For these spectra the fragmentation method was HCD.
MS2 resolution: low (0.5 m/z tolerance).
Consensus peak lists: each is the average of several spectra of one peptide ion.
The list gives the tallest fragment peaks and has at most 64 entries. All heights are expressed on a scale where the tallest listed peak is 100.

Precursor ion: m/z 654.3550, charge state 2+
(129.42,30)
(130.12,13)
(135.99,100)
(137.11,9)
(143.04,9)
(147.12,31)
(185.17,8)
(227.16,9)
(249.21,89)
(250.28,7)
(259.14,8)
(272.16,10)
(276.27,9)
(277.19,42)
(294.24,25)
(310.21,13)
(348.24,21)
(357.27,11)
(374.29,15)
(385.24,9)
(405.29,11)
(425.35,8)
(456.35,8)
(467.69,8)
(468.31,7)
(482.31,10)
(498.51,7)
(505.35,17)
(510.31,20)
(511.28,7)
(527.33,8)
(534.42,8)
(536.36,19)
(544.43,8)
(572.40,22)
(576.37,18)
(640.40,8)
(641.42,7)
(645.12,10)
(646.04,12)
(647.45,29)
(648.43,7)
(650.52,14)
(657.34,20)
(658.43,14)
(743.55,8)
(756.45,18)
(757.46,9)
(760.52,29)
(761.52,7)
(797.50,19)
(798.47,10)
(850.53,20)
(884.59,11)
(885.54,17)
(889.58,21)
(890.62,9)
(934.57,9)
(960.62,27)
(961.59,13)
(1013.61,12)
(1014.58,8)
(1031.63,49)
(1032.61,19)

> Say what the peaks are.
147.12 (y1), 374.29 (y3), 505.35 (y4), 576.37 (y5), 647.45 (y6), 760.52 (y7), 889.58 (y8), 960.62 (y9), 1031.63 (y10), 277.19 (b2), 348.24 (b3), 934.57 (b9), 130.12 (y1-NH3), 357.27 (y3-NH3), 743.55 (y7-NH3), 1013.61 (y10-H2O), 259.14 (b2-H2O), 249.21 (a2), 648.43 (y6 isotope), 761.52 (y7 isotope), 890.62 (y8 isotope), 961.59 (y9 isotope), 1032.61 (y10 isotope)

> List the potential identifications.
YLAAELAAMNIK
Match probability: 99%

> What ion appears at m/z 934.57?
The ion b9 gives the peak at m/z 934.57; it corresponds to the first 9 residues (YLAAELAAM), charge 1+.

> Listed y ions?
y1, y3, y4, y5, y6, y7, y8, y9 and y10.

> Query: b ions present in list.
b2, b3 and b9.